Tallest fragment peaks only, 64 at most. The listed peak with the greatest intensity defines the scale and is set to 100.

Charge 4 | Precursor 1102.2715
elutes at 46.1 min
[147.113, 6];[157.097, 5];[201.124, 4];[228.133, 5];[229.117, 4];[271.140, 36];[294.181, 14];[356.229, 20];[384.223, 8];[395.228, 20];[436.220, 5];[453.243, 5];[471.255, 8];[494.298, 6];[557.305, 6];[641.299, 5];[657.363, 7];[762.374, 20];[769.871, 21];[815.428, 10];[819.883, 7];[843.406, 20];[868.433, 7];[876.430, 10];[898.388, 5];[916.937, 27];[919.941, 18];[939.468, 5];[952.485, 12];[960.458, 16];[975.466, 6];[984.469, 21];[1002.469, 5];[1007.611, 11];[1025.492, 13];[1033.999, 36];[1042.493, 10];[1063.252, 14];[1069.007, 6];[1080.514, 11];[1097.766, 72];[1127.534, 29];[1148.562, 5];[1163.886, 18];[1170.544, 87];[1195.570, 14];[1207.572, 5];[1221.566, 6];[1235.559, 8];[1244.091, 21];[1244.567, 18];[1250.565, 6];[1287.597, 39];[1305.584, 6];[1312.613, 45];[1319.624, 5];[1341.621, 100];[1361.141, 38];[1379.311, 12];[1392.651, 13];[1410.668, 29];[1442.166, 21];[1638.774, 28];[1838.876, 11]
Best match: VGNLSSGATEHDIKEFFSFSGEVESIDIQSNEHSAYVTFK - 0.99
Mods: none
Molecular formula: C195H289N49O68
Precursor mass error: -2.1 ppm
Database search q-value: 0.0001
Measured neutral mass: 4405.057 Da
Order not fixed by the main ion series: V1-G2, S6-I13, K14-E15, S20-E22, Q29-S30, N31-E32, S34-A35
Peak assignments: 147.113: y1 | 294.181: y2 | 395.228: y3 | 494.298: y4 | 657.363: y5 | 815.428: y7 | 952.485: y8 | 1195.570: y10 | 1410.668: y12 | 762.374: y13++ | 1638.774: y14 | 819.883: y14++ | 876.430: y15++ | 1838.876: y16 | 919.941: y16++ | 984.469: y17++ | 1244.091: y22++ | 1287.597: y23++ | 1361.141: y24++ | 1042.493: y27+++ | 1312.613: y35+++ | 1341.621: y36+++ | 1379.311: y37+++ | 1063.252: y38++++ | 157.097: b2 | 271.140: b3 | 384.223: b4 | 471.255: b5 | 641.299: b13++ | 769.871: b15++ | 843.406: b16++ | 916.937: b17++ | 960.458: b18++ | 1033.999: b19++ | 1170.544: b22++ | 1442.166: b27++ | 1250.565: b35+++ | 975.466: y17-H2O++ | 1235.559: y22-NH3++ | 453.243: b5-H2O | 1392.651: b14-NH3 | 1025.492: b19-NH3++ | 1069.007: b20-NH3++ | 356.229: a4 | 1097.766: p-H2O++++ | 201.124: LS internal | 228.133: NL internal | 229.117: DI internal

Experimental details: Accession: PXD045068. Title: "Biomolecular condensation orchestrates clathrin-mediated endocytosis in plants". Source organism: Arabidopsis thaliana. Recorded for this sample: strain: PSB-D; material: cell suspension culture. The peptides come from proteins digested with trypsin. The peptides were measured on Q Exactive.